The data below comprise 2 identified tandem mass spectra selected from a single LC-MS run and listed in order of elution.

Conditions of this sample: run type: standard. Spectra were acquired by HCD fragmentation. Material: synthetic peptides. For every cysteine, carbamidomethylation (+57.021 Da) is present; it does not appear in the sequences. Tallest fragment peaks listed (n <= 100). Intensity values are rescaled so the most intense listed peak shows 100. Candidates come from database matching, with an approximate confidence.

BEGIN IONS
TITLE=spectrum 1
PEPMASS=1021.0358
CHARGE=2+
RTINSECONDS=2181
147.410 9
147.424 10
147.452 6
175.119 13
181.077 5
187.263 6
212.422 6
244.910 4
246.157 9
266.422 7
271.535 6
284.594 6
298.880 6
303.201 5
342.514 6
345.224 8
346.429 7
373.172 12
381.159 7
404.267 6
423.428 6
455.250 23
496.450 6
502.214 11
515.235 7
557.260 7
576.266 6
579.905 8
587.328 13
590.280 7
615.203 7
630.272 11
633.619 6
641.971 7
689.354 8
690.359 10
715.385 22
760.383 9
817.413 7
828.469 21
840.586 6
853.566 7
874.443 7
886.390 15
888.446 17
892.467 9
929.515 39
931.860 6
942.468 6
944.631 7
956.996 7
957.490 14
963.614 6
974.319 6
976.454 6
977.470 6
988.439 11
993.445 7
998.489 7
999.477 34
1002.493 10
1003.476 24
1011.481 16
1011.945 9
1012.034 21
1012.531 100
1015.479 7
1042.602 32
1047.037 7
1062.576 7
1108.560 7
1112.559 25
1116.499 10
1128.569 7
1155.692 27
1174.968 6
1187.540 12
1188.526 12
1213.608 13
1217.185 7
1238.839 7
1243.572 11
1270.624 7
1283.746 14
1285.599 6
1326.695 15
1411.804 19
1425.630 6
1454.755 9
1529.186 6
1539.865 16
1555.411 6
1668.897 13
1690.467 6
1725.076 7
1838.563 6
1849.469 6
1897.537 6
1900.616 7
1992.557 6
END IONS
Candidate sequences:
1) KEDEGAQQLLTLQNQVAR, very strong
What each peak is:
175.12 → y1
246.16 → y2
345.22 → y3
373.17 → b3
502.21 → b4
587.33 → y5
630.27 → b6
715.39 → y6
828.47 → y7
886.39 → b8
892.47 → y16^2+
929.52 → y8
957.00 → y17^2+
957.49 → y17^2+ isotope
999.48 → b9
1012.03 → prec-H2O^2+
1012.53 → prec-NH3^2+
1042.60 → y9
1112.56 → b10
1155.69 → y10
1213.61 → b11
1283.75 → y11
1326.70 → b12
1411.80 → y12
1454.76 → b13
1539.87 → y14
1668.90 → y15

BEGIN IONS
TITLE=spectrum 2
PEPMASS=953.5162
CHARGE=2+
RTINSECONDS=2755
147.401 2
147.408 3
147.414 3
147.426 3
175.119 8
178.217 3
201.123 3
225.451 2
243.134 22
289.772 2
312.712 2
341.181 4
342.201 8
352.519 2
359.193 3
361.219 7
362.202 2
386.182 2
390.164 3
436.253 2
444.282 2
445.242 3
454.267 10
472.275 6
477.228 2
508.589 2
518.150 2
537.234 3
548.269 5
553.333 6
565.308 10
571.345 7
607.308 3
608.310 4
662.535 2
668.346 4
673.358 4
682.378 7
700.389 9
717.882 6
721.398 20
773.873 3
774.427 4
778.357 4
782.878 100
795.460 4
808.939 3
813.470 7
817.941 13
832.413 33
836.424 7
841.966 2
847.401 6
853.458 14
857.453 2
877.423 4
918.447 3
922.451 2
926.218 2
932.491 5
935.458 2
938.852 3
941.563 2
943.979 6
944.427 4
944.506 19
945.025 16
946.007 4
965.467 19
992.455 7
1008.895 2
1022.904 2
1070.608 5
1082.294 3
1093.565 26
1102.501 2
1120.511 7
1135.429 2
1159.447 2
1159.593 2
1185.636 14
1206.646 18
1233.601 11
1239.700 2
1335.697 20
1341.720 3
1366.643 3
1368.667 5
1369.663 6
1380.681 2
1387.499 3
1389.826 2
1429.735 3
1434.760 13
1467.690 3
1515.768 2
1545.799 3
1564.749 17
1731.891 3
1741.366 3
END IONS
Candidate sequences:
1) SLASLVEIKEDGVGFSVR, very strong
What each peak is:
175.12 → y1
201.12 → b2
243.13 → int(EI)
341.18 → b4-H2O
342.20 → int(LVE)
359.19 → b4
361.22 → y3
444.28 → a5
454.27 → b5-H2O
472.28 → b5
553.33 → b6-H2O
565.31 → y5
571.35 → b6
668.35 → y12^2+
682.38 → b7-H2O
700.39 → b7
717.88 → y13^2+
721.40 → y7
774.43 → y14^2+
795.46 → b8-H2O
808.94 → y15-H2O^2+
813.47 → b8
817.94 → y15^2+
836.42 → y8
853.46 → y16^2+
857.45 → b17-H2O^2+
941.56 → b9
944.51 → prec-H2O^2+
965.47 → y9
1070.61 → b10
1093.57 → y10
1185.64 → b11
1206.65 → y11
1335.70 → y12
1341.72 → b13
1434.76 → y13
1545.80 → b15